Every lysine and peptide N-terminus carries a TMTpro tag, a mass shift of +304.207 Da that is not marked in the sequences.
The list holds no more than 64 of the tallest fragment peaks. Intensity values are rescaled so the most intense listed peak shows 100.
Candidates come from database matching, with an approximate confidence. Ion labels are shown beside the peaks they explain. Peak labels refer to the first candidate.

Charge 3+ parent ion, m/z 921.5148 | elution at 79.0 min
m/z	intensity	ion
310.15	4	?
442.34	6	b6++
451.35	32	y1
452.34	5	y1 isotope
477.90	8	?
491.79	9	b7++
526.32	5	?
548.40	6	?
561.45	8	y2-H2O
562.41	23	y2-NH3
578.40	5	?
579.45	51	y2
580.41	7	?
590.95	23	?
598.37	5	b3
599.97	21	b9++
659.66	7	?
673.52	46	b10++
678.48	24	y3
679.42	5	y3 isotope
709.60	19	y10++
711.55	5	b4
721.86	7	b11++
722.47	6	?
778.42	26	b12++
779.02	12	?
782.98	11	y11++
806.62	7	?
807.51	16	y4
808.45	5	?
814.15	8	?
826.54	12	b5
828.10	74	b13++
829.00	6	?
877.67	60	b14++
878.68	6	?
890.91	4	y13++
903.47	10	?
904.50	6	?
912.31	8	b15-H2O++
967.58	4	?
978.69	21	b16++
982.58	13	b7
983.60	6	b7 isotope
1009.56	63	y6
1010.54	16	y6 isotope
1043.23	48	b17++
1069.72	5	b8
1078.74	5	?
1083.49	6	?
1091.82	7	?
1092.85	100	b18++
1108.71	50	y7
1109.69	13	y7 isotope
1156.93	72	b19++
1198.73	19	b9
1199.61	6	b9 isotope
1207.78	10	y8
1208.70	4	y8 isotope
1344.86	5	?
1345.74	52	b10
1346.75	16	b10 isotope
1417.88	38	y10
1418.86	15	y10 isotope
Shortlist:
  GHVIDGVSEFPLVVSDEVQK (prob. 99%)
Share of listed intensity explained: 87% | Order not fixed by the main ion series: G1-V3, S15-D16

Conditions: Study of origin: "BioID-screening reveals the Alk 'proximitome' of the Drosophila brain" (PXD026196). Origin (species): Drosophila melanogaster. Recorded for this sample: material: larval brain; extract: streptavidin pull-down of biotinylated proteins. Proteolysis: trypsin. Peptides were fragmented with CID and the spectra were recorded on Orbitrap Fusion Lumos. Fragments were measured at unit resolution, so match them within 0.5 m/z.